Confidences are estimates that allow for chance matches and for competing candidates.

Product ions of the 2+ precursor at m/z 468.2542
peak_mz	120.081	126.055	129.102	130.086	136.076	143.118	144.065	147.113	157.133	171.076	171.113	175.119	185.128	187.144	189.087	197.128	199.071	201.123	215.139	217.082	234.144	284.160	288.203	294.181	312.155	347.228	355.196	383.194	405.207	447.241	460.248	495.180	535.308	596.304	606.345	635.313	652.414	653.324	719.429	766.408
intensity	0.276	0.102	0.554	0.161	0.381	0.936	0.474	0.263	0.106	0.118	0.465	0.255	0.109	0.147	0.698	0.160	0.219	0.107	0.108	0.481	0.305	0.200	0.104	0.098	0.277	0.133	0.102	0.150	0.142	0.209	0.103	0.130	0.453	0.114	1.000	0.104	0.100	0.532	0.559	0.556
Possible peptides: {"DTLASTLSK": "confident, 99%"}
Modifications: none
Elemental formula: C39H70N10O16
Theoretical neutral mass: 934.4971 Da
Mass error: -3.5 ppm
Backbone bonds with an ion: 6 of 8
Source protein: Apolipoprotein A-I (APOA1, P15497)
Residues: 74-82
Specificity: one end was not made by the enzyme
Order not shown by the fragments: D1-T2, S5-T6
Peaks accounted for:
129.102: y(1)-H2O
130.086: y(1)-NH3
147.113: y(1)
157.133: int(LA-CO)
185.128: int(LA)
187.144: int(TL-CO)
189.087: a(2)
197.128: int(TL-H2O)
199.071: b(2)-H2O
201.123: int(LS)
215.139: int(TL)
217.082: b(2)
234.144: y(2)
312.155: b(3)-H2O
347.228: y(3)
383.194: b(4)-H2O
535.308: y(5)
606.345: y(6)
719.429: y(7)

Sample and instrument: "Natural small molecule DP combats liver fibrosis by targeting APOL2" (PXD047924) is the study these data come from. Sample origin: Homo sapiens. Sample details: strain: LX-2; material: hepatic stellate cell lysate (in vitro labeling); comparison: 10 µM DP-PT probe versus 10 µM DP-PT probe plus 50 µM DP. The peptides result from digestion with trypsin. Spectra were acquired by HCD fragmentation; the instrument was Q Exactive.